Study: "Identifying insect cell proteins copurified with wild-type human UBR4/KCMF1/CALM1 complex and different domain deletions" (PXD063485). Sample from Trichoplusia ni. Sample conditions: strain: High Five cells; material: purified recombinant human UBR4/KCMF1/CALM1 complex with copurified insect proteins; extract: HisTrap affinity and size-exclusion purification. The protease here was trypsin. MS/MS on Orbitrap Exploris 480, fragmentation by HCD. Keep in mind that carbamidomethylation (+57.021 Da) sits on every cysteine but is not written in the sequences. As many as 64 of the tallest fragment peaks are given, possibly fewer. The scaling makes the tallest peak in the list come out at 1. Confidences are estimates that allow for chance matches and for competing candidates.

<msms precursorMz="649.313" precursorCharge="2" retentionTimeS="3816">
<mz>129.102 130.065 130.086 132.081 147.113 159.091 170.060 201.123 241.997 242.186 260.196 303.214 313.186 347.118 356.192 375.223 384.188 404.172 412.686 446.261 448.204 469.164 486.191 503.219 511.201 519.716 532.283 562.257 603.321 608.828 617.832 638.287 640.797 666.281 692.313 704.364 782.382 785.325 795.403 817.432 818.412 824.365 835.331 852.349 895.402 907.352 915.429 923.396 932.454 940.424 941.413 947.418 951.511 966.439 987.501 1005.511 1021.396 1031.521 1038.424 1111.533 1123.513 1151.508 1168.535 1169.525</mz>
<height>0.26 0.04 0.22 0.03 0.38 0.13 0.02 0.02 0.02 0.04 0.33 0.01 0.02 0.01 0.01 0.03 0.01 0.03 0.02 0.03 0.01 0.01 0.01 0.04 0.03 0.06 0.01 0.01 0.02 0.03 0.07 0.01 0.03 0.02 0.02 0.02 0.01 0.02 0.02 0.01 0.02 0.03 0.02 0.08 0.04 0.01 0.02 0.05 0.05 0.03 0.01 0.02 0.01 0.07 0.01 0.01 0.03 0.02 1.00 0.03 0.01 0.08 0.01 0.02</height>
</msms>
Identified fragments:
- y1 +K, 147.113
- y2 +I, 260.196
- y3 +D, 375.223
- y4 +A, 446.261
- y6 +YW, 795.403
- y7 +R, 951.511
- y8 +C, 1111.533
- b2 +WC, 347.118
- b3 +R, 503.219
- b4 +Y, 666.281
- b6 +WA, 923.396
- b7 +D, 1038.424
- b7^2, 519.716
- b8 +I, 1151.508
- y1-H2O, 129.102
- y1-NH3, 130.086
- y2-H2O, 242.186
- b3-NH3, 486.191
- b5-NH3, 835.331
- b7-NH3, 1021.396
- b7-NH3^2, 511.201
- a4, 638.287
- a6, 895.402
- a8, 1123.513
- precursor-NH3^2, 640.797
- Imm-W, 159.091
Putative IDs: {"WCRYWADIK": "99%"}
Modifications: only the fixed ones; Elemental formula: C61H84N16O14S; Monoisotopic mass: 1296.6074 Da; Intensity explained: 77%; Bond coverage: 8 of 8; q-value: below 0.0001; Source protein: Regulatory protein zeste (LOC113498421, A0A7E5W0Y7); Position in protein: 69-77; Organism: Trichoplusia ni; Precursor neutral mass: 1296.611 Da; Residues the ladder does not order: none